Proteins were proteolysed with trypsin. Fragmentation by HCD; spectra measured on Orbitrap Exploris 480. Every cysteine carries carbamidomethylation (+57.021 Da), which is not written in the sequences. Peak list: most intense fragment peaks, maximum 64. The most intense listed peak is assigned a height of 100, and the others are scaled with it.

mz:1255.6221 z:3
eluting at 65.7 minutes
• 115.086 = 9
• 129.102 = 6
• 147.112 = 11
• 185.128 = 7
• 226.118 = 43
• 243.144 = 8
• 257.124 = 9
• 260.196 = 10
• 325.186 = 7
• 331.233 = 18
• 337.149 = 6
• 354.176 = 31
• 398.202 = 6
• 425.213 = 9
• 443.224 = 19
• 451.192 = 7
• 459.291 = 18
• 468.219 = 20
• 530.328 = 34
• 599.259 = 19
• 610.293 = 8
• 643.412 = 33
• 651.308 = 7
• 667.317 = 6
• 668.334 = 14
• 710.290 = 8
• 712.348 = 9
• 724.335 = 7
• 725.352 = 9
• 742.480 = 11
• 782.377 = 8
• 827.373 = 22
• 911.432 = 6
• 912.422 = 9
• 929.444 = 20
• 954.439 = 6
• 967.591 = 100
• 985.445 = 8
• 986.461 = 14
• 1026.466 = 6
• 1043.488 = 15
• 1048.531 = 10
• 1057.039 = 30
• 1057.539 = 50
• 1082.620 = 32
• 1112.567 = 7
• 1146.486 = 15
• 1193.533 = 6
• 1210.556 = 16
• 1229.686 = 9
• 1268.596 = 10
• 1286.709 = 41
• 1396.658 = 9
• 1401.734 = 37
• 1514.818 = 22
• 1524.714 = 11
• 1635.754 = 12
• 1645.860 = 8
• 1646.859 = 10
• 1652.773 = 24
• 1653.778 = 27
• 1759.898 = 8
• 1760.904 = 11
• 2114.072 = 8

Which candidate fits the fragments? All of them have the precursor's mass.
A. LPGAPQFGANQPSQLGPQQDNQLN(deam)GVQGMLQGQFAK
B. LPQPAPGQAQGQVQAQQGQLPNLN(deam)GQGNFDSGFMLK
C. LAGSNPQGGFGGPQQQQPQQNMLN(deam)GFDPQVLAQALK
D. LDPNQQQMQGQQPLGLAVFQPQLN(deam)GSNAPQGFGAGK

C, LAGSNPQGGFGGPQQQQPQQNMLN(deam)GFDPQVLAQALK.

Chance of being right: 0.99
Ions assigned:
147.112	y(1)
260.196	y(2)
331.233	y(3)
459.291	y(4)
530.328	y(5)
643.412	y(6)
742.480	y(7)
967.591	y(9)
1082.620	y(10)
1229.686	y(11)
1286.709	y(12)
1401.734	y(13)
1514.818	y(14)
1645.860	y(15)
1759.898	y(16)
1057.039	y(19)(2+)
185.128	b(2)
443.224	b(5)
668.334	b(7)
725.352	b(8)
782.377	b(9)
929.444	b(10)
986.461	b(11)
1043.488	b(12)
1268.596	b(14)
1396.658	b(15)
1524.714	b(16)
1652.773	b(17)
129.102	y(1)-H2O
1048.531	y(19)-NH3(2+)
425.213	b(5)-H2O
651.308	b(7)-NH3
911.432	b(10)-H2O
912.422	b(10)-NH3
1026.466	b(12)-NH3
1635.754	b(17)-NH3
226.118	PQ internal
257.124	QQ internal
325.186	PQV internal
354.176	PQQ internal
468.219	PQQN internal
599.259	PQQNM internal
610.293	PQQQQ internal
1057.539	y(19)(2+) M+1
1646.859	y(15) M+1
1653.778	b(17) M+1
1760.904	y(16) M+1